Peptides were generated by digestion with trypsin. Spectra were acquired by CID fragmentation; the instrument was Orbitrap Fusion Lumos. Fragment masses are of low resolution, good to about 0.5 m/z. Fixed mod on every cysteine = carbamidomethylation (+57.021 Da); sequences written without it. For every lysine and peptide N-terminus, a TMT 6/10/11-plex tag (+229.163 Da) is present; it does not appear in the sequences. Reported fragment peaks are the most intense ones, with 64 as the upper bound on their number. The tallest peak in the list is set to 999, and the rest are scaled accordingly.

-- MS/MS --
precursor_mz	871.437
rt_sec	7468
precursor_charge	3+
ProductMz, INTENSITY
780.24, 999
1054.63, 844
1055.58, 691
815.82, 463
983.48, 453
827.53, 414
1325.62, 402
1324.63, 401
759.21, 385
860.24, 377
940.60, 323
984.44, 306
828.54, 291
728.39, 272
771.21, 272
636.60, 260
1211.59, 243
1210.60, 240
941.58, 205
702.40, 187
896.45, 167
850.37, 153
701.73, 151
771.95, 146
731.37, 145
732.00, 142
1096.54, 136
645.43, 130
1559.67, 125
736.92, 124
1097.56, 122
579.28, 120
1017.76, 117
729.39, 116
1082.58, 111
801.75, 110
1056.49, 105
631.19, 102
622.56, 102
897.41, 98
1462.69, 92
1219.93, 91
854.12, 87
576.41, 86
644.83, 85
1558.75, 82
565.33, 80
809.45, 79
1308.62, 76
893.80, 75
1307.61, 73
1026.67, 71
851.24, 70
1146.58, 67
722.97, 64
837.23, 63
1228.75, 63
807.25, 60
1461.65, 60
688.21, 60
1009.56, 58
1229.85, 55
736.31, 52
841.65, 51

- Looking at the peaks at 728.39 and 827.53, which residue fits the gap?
  The gap amounts to 99.14; the matching residue is valine (V) at residue mass 99.07.

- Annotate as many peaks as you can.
  579.28: y_4
896.45: y_7 +STE
983.48: y_8 +S
1096.54: y_9 +L
1210.60: y_10 +N
1324.63: y_11 +N
1461.65: y_12 +H
731.37: y_12++
1558.75: y_13 +P
780.24: y_13++
837.23: y_14++ +N
565.33: b_3 +STF
728.39: b_4 +Y
827.53: b_5 +V
940.60: b_6 +L
1054.63: b_7 +N
576.41: b_8++ +P
644.83: b_9++ +H
759.21: b_11++ +NN
815.82: b_12++ +L
1017.76: b_16++
1219.93: b_19++ +EQF
1307.61: y_11-NH3
1026.67: a_7
729.39: b_4 iso1
897.41: y_7 iso1
941.58: b_6 iso1
984.44: y_8 iso1
1055.58: b_7 iso1
1308.62: y_11-NH3 iso1
1325.62: y_11 iso1

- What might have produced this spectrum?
  STFYVLNPHNNLSSTEEQFR
Confidence in the match: confident, 99%

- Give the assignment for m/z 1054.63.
  The peak at m/z 1054.63 is assigned to b_7, which represents the first 7 residues (STFYVLN), charge 1+.